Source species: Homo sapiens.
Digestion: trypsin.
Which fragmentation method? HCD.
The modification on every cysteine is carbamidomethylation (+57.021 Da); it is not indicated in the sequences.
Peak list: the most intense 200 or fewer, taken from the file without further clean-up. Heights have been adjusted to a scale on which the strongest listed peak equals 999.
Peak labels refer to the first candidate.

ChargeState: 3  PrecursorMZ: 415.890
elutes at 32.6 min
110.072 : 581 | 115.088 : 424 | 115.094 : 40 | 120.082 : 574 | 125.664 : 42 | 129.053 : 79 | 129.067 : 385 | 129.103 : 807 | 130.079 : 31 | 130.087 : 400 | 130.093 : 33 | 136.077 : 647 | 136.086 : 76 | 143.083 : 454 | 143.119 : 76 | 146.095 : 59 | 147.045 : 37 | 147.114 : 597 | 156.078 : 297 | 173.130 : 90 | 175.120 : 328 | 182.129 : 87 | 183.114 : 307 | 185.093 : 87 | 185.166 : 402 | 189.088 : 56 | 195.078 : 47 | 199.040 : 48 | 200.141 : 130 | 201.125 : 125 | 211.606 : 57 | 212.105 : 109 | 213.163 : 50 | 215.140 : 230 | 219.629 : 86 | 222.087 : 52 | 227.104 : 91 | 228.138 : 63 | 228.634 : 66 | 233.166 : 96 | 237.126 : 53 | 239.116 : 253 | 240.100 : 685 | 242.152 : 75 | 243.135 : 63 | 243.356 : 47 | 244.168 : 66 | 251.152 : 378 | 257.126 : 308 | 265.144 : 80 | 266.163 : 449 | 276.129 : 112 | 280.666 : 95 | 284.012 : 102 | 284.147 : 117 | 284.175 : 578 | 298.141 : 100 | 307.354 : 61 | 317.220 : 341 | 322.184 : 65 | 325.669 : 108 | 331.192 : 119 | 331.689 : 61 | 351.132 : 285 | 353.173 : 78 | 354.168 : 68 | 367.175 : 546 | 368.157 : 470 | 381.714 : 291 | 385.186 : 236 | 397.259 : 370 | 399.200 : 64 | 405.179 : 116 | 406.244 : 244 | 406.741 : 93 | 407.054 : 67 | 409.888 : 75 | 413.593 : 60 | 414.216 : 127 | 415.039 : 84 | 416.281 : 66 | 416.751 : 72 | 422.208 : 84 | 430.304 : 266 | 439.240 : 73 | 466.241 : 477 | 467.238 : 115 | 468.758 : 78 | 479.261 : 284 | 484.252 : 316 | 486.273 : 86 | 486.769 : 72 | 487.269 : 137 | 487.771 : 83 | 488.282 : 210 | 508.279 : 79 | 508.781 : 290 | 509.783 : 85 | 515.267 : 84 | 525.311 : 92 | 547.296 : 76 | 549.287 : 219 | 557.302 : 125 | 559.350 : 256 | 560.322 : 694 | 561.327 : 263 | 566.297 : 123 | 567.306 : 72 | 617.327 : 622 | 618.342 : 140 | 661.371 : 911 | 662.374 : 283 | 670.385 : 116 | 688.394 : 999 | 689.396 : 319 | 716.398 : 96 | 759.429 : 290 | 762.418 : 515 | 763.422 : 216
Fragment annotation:
147.114  y1 +K
284.175  y2 +H
397.259  y3 +L
560.322  y4 +Y
280.666  y4^2+
661.371  y5 +T
331.192  y5^2+
762.418  y6 +T
381.714  y6^2+
257.126  b2 +QQ
385.186  b3 +Q
484.252  b4 +V
129.103  y1-H2O
130.087  y1-NH3
266.163  y2-H2O
322.184  y5-H2O^2+
486.273  y8-H2O^2+
486.769  y8-NH3^2+
239.116  b2-H2O
240.100  b2-NH3
367.175  b3-H2O
368.157  b3-NH3
466.241  b4-H2O
409.888  precursor-H2O^3+
173.130  int VT-CO
183.114  int VT-H2O
200.141  int QV-CO
201.125  int VT
228.138  int QV
251.152  int LH
414.216  int YLH
515.267  int TYLH
110.072  imm. H
136.077  imm. Y
561.327  y4 isotope
662.374  y5 isotope
763.422  y6 isotope
Best candidate: QQQVTTYLHK [90%]
Modifications: none
Calculated mass: 1244.6513 Da
Backbone bonds with an ion: 8 of 9
Source protein: Protein O-mannosyl-transferase 2 (POMT2, Q9UKY4)
Location: 370-379
Taxon: Homo sapiens
Observed mass: 1244.648 Da
Order not fixed by the main ion series: none